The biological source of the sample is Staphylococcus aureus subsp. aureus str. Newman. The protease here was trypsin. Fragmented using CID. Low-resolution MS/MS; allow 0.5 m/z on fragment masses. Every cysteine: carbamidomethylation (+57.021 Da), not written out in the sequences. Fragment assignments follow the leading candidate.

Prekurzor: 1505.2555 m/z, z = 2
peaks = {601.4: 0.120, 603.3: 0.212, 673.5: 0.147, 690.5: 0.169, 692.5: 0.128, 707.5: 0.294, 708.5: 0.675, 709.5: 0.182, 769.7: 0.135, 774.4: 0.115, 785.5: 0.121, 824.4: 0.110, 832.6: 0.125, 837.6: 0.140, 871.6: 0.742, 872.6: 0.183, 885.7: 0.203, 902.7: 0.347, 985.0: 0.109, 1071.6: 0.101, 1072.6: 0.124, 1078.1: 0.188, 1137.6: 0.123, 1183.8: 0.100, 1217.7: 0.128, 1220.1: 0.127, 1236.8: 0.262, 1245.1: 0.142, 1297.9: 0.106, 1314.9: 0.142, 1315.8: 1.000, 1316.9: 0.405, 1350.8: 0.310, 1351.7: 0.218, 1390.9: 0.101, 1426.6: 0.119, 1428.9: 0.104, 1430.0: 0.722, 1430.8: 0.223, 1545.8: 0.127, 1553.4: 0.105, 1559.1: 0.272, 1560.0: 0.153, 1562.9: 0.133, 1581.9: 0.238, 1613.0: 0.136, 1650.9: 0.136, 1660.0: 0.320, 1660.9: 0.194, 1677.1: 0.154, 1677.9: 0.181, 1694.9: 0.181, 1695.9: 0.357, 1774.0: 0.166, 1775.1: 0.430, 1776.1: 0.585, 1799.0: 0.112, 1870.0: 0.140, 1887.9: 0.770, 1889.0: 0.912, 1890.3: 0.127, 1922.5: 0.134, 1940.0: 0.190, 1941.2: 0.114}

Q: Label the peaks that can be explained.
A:
- y11, 1315.8
- y16 13C, 1889.0
- y16, 1887.9
- y7, 871.6
- y12, 1430.0
- y6, 708.5
- y15 13C, 1776.1
- y15, 1775.1
- y11 13C, 1316.9
- b9, 902.7
- y14, 1660.0
- b13, 1350.8
- y13, 1559.1
- y12 13C, 1430.8
- b13 13C, 1351.7
- y14 13C, 1660.9
- y7 13C, 872.6
- y6 13C, 709.5
- b16, 1694.9
- b16-NH3, 1677.9
- b7, 690.5
- b17-H2O, 1774.0
- y13 13C, 1560.0
- b15-H2O, 1562.9
- b12-H2O, 1217.7
- b8-H2O, 785.5
- y25(2+), 1426.6
- y8, 985.0
- y11-H2O, 1297.9
- y9, 1071.6

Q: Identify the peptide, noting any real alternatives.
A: ASPFTGEIVGYLDTENPFSLYPQTINK(+8.01)
Probability correct: 99%

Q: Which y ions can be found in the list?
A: y6, y7, y8, y9, y11, y12, y13, y14, y15, y16 and y25.

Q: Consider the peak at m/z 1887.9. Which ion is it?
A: The ion y16 gives the peak at m/z 1887.9; it corresponds to the last 16 residues (LDTENPFSLYPQTINK), charge 1+.

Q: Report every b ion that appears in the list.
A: b7, b9, b13 and b16.